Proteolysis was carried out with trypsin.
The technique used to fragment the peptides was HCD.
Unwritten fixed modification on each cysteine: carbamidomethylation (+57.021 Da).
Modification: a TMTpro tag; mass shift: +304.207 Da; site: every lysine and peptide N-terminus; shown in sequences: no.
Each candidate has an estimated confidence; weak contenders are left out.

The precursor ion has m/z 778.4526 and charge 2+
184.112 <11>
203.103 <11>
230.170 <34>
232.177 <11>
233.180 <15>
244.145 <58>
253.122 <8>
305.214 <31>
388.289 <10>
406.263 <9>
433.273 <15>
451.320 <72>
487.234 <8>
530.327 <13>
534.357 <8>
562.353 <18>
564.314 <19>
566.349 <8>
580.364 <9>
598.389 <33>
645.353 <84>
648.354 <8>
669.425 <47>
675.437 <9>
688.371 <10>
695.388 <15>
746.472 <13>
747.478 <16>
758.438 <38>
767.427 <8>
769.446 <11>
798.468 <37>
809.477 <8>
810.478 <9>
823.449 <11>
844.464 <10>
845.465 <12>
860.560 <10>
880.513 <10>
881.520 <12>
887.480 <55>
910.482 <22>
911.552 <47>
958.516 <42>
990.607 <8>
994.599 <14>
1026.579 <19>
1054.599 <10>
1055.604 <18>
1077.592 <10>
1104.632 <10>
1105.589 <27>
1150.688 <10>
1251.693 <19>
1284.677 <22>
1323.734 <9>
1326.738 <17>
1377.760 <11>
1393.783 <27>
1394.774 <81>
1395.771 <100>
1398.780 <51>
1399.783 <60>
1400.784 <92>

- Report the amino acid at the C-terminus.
  It is lysine (K).

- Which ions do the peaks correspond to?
  y1 +K (451.320), y2 +F (598.389), y3 +A (669.425), y4 +E (798.468), y5 +I (911.552), y6 +D (1026.579), b2 +PQ (530.327), b3 +D (645.353), b4 +I (758.438), b5 +E (887.480), b6 +A (958.516), b7 +F (1105.589), a7 (1077.592), parent-H2O²⁺ (769.446), cleaved tag (305.214)

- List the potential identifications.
  1. PQDIEAFK [0.99]

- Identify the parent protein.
  Dihydrolipoyllysine-residue acetyltransferase component of pyruvate dehydrogenase complex, mitochondrial (Dlat, Q8BMF4), residues 169 to 176.